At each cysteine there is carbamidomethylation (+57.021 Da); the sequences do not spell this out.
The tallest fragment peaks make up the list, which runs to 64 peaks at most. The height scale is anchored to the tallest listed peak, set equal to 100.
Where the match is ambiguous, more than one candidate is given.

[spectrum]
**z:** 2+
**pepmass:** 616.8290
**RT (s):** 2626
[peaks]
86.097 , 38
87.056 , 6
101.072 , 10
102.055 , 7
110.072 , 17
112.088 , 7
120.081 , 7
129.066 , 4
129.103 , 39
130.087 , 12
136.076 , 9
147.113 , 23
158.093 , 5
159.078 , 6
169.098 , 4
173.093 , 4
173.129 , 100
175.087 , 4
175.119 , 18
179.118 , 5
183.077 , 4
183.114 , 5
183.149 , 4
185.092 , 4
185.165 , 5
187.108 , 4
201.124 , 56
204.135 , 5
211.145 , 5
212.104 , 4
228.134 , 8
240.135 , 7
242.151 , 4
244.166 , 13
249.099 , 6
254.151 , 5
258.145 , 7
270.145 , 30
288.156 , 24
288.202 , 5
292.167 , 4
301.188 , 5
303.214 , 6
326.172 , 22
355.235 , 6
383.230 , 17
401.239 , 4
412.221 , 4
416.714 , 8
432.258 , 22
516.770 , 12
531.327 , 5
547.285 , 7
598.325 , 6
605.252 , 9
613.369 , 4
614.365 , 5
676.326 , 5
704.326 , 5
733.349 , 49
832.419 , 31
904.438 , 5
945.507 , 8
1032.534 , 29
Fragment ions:
147.113: y1
303.214: y2
432.258: y3
547.285: y4
676.326: y5
733.349: y6
832.419: y7
416.714: y7^2
945.507: y8
1032.534: y9
516.770: y9^2
201.124: b2
288.156: b3
401.239: b4
129.103: y1-H2O
130.087: y1-NH3
183.114: b2-H2O
270.145: b3-H2O
383.230: b4-H2O
173.129: a2
86.097: immonium L/I
102.055: immonium E
112.088: immonium R-NH3
Proposed sequence: SISLVGEDERK (prob. 99%)
Modifications: none
Backbone bonds with an ion: 9 of 10
From protein: RNA helicase (ddx-27, Q95XM9)
Location: 493-503
Observed mass: 1231.643 Da
Order not fixed by the main ion series: S1-I2

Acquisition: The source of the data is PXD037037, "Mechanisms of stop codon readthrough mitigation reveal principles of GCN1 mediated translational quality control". The study covers Caenorhabditis elegans and Homo sapiens. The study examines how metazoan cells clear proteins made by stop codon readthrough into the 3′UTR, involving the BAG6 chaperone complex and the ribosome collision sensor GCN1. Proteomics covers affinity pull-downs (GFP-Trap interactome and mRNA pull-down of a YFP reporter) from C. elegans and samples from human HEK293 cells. Digest: trypsin. Acquired on Q Exactive HF with HCD.